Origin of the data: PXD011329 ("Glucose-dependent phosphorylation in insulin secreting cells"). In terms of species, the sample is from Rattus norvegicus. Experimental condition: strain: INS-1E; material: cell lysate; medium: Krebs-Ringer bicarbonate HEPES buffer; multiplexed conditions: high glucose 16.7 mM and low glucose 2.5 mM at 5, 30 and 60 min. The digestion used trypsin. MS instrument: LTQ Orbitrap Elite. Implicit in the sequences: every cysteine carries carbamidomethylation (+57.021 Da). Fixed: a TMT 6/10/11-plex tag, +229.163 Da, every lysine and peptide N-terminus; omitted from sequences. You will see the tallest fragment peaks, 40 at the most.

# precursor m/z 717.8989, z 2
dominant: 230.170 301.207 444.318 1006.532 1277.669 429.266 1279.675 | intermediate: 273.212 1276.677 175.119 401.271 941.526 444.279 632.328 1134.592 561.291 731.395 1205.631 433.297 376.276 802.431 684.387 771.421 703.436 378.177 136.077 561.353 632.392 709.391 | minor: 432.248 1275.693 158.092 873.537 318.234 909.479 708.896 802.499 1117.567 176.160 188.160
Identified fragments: y1 +R = 175.119, y9 = 909.479, y10 +P = 1006.532, y11 +Q = 1134.592, b1 +A = 301.207, b2 +Q = 429.266, b5 +PSA = 684.387, b6 +S = 771.421, b8 +LG = 941.526, y1-NH3 = 158.092, y3-NH3 = 378.177, y11-NH3 = 1117.567, a1 = 273.212, a2 = 401.271, precursor-H2O(2+) = 708.896, precursor-NH3(2+) = 709.391, immonium Y = 136.077, whole tag = 230.170
First choice: AQPSASLGVGYR
P(correct): 99%
Close rivals: none found
Elemental formula: C60[13C]4H104N17[15N]O19
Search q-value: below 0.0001
Species: Rattus norvegicus
Observed mass: 1433.783 Da
Stretches of unproven order: S4-A5, L7-G8, V9-Y11